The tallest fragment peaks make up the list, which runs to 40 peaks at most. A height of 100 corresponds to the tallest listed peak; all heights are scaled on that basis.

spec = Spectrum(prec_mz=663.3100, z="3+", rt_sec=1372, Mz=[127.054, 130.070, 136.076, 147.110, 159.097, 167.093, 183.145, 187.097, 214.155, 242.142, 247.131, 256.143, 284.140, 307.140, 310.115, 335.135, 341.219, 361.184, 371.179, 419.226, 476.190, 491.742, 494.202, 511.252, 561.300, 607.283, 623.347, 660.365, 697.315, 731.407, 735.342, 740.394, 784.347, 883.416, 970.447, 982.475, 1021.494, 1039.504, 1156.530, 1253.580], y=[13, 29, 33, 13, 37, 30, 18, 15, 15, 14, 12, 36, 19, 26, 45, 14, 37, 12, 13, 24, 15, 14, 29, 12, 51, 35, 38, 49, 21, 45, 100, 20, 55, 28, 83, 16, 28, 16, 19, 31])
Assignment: H[Carbamidomethyl]DPSLQPWSVSYDGGSAK
How sure: speculative, 35%
Alternative assignments: [Carbamidomethyl]-HDPSLQPWSVSYDGGSAK, speculative, 30%; HD[Carbamidomethyl]PSLQPWSVSYDGGSAK, speculative, 5%
Assigned peaks for the leading candidate: y1+ = 147.110; y5+ = 419.226; y7+ = 697.315; y8+ = 784.347; y9+ = 883.416; y10+ = 970.447; y11+ = 1156.530; y12+ = 1253.580; b2+ = 310.115; b4+ = 494.202; b5+ = 607.283; b6+ = 735.342; b4-H2O+ = 476.190; a1+ = 167.093; internal PW-CO = 256.143; internal PW = 284.140; imm(Y) = 136.076

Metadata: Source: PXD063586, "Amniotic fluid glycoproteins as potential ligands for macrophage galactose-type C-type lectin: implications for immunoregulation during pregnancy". organism=Homo sapiens. Conditions of this sample: material: amniotic fluid. The protease used was trypsin. The mass spectrometer was Orbitrap Exploris 480.